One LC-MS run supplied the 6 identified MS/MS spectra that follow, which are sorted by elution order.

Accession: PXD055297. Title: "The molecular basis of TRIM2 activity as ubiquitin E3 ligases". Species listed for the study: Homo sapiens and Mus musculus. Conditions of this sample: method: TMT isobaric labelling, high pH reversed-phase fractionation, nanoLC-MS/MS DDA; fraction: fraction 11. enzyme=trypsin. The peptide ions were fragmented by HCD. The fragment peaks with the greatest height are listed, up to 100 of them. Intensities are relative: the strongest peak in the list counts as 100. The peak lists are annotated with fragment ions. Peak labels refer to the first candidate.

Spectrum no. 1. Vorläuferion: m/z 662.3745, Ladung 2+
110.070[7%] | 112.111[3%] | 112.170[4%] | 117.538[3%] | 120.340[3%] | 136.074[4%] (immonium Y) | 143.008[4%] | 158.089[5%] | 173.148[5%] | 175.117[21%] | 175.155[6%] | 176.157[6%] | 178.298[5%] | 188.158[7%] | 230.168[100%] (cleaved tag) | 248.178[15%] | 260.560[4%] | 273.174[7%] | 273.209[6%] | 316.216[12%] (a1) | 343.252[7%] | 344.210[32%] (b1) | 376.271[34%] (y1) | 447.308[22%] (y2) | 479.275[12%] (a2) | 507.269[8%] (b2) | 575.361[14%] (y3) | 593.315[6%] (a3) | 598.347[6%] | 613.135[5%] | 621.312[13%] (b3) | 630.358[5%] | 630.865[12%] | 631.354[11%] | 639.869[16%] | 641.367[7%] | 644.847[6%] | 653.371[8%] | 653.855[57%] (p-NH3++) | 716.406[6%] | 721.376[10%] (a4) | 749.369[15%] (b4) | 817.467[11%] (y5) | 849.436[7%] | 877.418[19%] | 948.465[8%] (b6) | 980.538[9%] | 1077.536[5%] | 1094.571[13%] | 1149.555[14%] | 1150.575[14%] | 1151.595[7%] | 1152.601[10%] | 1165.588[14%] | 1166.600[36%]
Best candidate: (tmt)-NYNQQAK(tmt)
Estimated probability: 0.99
Modifications: a TMT 6/10/11-plex tag on the N-terminus and a TMT 6/10/11-plex tag on K7; Formula: C52[13C]8H96N14[15N]2O17

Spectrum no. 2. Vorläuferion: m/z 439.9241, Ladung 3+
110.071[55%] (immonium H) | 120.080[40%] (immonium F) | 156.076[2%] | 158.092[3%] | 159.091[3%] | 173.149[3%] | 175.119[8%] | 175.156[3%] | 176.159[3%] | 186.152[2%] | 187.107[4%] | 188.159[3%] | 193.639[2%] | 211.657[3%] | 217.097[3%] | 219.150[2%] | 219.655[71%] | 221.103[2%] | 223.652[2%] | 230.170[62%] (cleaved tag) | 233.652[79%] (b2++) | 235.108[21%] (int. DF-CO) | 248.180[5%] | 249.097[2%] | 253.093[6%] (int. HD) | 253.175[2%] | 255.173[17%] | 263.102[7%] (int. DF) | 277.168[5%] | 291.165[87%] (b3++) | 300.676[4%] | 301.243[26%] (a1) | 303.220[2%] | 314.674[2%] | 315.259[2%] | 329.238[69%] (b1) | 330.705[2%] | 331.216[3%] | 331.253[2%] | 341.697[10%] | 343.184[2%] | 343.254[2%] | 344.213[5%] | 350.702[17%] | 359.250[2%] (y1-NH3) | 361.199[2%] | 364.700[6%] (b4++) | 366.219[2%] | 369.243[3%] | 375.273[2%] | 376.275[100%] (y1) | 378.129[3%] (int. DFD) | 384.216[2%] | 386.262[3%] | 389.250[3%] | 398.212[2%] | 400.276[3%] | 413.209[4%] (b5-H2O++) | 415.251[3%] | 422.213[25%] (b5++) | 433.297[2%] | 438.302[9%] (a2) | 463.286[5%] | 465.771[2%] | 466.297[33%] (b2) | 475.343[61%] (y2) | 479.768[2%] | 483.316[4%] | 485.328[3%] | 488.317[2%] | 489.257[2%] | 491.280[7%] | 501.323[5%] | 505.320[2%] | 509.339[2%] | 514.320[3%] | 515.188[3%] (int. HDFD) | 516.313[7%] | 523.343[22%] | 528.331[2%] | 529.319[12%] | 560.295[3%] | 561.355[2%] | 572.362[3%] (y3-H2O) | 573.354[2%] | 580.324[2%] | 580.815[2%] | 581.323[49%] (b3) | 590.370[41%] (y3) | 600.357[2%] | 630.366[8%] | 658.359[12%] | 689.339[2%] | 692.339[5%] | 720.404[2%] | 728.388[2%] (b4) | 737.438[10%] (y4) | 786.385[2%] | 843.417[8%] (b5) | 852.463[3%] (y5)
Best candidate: (tmt)-VHDFDVK(tmt)
Estimated probability: 0.99
Modifications: a TMT 6/10/11-plex tag on the N-terminus and a TMT 6/10/11-plex tag on K7; Formula: C55[13C]8H98N12[15N]2O16

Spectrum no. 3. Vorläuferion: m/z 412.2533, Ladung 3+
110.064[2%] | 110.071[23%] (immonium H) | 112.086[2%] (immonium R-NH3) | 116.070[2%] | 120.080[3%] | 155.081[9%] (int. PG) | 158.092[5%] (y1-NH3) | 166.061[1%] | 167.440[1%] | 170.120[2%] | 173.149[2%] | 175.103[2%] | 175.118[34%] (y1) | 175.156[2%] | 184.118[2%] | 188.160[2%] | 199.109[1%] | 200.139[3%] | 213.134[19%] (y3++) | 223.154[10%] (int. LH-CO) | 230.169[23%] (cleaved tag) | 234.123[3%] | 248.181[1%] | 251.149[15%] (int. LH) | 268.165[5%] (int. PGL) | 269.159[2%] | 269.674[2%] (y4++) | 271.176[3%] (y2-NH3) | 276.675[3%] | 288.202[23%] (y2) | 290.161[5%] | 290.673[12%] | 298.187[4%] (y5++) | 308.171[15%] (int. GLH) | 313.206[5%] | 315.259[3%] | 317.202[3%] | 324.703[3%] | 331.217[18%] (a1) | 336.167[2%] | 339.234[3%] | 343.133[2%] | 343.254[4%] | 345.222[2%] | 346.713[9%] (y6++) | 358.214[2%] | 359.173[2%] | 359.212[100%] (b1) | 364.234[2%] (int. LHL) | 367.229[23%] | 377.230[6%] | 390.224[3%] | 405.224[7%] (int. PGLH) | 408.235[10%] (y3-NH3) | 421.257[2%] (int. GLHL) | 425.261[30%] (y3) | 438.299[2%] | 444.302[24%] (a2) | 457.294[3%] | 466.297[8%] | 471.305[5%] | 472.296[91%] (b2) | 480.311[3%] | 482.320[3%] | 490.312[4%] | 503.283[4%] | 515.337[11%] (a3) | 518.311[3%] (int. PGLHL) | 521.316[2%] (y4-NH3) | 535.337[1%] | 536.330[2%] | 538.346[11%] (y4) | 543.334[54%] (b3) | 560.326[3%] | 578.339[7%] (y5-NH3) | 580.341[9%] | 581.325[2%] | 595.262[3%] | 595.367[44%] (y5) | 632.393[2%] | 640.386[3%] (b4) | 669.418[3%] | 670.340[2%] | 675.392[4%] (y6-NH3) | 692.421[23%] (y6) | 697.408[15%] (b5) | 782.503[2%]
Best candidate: (tmt)-ELAPGLHLR
Estimated probability: 0.99
Modifications: a TMT 6/10/11-plex tag on the N-terminus; Formula: C53[13C]4H96N15[15N]O14

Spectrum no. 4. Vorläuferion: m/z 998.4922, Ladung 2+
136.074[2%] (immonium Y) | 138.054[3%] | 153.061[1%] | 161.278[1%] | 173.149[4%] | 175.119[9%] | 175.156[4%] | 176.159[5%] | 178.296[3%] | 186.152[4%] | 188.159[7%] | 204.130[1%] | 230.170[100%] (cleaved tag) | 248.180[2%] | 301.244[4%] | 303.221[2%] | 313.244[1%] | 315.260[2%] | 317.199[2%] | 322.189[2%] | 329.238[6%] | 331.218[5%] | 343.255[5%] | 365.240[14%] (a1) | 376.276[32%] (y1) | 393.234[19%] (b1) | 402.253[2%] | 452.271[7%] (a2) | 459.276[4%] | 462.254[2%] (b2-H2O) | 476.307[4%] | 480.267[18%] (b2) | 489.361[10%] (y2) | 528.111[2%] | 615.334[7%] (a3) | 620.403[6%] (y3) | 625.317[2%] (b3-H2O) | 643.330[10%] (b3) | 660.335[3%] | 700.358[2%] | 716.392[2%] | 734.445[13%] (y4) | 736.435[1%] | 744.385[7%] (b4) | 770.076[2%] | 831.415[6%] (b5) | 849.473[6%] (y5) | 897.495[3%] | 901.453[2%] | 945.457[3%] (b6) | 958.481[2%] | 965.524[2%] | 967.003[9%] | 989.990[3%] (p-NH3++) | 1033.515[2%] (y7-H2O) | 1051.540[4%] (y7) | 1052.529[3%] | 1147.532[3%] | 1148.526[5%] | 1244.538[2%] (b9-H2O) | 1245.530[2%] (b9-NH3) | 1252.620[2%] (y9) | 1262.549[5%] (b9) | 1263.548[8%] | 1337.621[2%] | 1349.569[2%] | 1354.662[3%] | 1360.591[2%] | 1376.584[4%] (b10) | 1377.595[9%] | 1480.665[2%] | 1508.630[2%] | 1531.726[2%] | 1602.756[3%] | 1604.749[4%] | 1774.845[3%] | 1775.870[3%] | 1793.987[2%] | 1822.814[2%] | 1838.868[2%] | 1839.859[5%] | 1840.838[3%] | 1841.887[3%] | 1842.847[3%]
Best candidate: (tmt)-YSYTSNSDDNMLK(tmt)
Estimated probability: 0.99
Modifications: a TMT 6/10/11-plex tag on the N-terminus and a TMT 6/10/11-plex tag on K13; Formula: C80[13C]8H136N18[15N]2O30S

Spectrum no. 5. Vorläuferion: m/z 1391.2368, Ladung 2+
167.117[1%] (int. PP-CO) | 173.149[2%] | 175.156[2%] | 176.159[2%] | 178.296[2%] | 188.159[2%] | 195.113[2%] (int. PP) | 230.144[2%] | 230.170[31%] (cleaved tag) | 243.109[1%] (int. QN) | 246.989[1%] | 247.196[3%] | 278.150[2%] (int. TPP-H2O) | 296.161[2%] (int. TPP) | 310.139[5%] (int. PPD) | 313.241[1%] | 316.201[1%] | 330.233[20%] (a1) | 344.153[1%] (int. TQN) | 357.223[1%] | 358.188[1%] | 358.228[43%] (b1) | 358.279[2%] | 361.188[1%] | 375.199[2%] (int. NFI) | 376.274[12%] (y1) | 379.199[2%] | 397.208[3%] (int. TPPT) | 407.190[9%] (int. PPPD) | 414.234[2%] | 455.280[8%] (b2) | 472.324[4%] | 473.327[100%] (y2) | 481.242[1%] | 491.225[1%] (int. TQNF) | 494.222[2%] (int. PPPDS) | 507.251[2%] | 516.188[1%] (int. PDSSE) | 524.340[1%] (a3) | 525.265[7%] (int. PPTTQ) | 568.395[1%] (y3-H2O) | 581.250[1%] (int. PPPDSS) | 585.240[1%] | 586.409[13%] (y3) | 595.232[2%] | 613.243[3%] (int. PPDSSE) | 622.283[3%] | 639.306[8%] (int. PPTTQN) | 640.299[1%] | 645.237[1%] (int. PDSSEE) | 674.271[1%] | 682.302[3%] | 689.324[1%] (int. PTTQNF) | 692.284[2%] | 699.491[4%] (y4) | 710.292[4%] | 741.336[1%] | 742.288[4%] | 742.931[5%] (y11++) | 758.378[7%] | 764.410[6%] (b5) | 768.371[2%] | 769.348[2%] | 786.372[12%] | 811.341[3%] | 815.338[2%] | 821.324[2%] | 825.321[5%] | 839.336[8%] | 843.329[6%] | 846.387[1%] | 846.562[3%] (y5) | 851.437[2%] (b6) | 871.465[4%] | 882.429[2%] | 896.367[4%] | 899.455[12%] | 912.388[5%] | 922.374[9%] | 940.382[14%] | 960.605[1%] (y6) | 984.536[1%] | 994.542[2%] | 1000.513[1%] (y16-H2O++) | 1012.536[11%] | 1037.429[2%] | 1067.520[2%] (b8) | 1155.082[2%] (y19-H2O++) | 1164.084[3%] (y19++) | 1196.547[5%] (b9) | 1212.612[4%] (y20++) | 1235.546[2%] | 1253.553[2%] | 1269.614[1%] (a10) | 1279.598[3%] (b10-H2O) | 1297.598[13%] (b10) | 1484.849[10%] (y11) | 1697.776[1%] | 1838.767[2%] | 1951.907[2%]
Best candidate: (tmt)-QPPPDSSEETPPTTQNFIIPK(tmt)
Estimated probability: 0.99
Modifications: a TMT 6/10/11-plex tag on the N-terminus and a TMT 6/10/11-plex tag on K21; Formula: C119[13C]8H199N27[15N]2O40; Protein's organism: Mus musculus

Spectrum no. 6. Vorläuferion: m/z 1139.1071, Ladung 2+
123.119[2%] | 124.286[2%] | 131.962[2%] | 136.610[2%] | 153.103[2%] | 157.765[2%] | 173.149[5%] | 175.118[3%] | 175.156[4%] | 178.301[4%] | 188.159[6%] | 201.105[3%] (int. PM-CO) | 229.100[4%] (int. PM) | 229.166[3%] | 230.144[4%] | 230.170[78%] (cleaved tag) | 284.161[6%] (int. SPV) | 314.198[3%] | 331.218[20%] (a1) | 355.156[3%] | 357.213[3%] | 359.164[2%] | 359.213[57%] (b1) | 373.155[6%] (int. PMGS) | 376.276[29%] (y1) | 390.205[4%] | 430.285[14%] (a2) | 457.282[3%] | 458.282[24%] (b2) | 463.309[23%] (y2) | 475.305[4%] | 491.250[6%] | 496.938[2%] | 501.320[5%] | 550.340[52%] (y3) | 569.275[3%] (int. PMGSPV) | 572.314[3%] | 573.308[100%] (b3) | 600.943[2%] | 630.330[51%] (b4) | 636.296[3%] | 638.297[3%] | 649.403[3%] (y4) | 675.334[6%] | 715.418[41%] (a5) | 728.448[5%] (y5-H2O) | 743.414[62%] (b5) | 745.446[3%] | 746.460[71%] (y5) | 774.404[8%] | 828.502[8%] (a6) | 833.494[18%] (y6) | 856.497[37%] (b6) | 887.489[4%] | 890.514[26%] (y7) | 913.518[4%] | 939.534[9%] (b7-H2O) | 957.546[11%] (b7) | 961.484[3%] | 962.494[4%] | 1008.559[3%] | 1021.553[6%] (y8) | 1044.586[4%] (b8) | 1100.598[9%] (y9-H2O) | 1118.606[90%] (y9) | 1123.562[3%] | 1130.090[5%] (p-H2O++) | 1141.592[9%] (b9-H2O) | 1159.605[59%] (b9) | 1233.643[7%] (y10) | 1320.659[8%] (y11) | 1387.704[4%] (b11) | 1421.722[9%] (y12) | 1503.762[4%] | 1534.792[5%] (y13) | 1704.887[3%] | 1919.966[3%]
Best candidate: (tmt)-EVDGLLTSDPMGSPVSSK(tmt)
Estimated probability: 0.99
Modifications: a TMT 6/10/11-plex tag on the N-terminus and a TMT 6/10/11-plex tag on K18; Formula: C92[13C]8H167N21[15N]2O34S; Protein's organism: Mus musculus